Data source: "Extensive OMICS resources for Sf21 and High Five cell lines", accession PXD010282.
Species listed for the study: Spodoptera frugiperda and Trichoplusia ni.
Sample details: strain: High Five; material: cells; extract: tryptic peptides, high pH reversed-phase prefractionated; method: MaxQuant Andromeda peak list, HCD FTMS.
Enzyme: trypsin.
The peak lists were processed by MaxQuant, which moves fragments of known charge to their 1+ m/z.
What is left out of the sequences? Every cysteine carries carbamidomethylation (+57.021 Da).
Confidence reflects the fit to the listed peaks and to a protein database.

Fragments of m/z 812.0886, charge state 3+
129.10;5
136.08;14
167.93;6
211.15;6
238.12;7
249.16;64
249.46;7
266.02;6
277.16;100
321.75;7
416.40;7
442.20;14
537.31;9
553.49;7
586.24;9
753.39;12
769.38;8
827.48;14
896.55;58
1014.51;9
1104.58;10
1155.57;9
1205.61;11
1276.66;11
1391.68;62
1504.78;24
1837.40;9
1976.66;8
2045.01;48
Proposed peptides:
1) IYIPSAGEVIDATTESHIYQVK (0.90)
Formula: C110H172N26O36 | Calculated mass: 2433.2428 Da | Precursor error: +0.5 ppm | Intensity explained: 69% | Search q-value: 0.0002 | From protein: Cleavage and polyadenylation specificity factor subunit 2 (LOC113492478, A0A7E5VBS3) | Location: 583-604 | Taxon: Trichoplusia ni | Observed mass: 2433.244 Da | Residues the ladder does not order: I1-Y2, P4-V9, T14-I18, Y19-K22
Peak identities:
129.10;5 y1-H2O
136.08;14 Imm-Y
167.93;6 unknown
211.15;6 int(IP)
238.12;7 unknown
249.16;64 a2
249.46;7 unknown
266.02;6 unknown
277.16;100 b2
321.75;7 unknown
416.40;7 unknown
442.20;14 int(PSAGE)
537.31;9 y4
553.49;7 unknown
586.24;9 unknown
753.39;12 unknown
769.38;8 unknown
827.48;14 unknown
896.55;58 unknown
1014.51;9 y19-NH3++
1104.58;10 y9
1155.57;9 unknown
1205.61;11 y10
1276.66;11 y11
1391.68;62 y12
1504.78;24 y13
1837.40;9 unknown
1976.66;8 unknown
2045.01;48 y19